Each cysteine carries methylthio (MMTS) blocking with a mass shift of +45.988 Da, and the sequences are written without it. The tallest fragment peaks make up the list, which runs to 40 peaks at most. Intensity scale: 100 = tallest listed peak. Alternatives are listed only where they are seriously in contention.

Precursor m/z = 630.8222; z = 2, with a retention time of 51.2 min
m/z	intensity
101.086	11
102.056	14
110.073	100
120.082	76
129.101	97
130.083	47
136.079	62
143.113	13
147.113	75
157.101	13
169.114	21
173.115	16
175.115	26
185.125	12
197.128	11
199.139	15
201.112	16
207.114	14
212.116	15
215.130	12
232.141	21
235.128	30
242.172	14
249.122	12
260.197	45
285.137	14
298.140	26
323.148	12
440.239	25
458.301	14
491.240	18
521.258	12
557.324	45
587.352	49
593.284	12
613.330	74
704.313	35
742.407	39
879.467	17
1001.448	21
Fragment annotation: y1 at 147.113, y2 at 260.197, y5 at 557.324, y7 at 742.407, y8 at 879.467, y8(2+) at 440.239, b6 at 704.313, b9 at 1001.448, y1-18 at 129.101, a2 at 207.114, FH internal at 285.137, PAE internal at 298.140, HGQ internal at 323.148, immonium E at 102.056, immonium H at 110.073, immonium F at 120.082
Top hit: FSFHGQPAELK [0.99]
PTMs: none
Elemental formula: C59H85N15O16
Monoisotopic mass: 1259.6299 Da
Error: -0.0 ppm
Observed mass: 1259.630 Da

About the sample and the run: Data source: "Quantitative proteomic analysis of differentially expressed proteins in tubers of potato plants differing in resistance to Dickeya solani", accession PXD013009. The sample was prepared from Solanum tuberosum. Experimental condition: material: tuber tissue. Cleavage enzyme: trypsin. Data were collected on Q Exactive.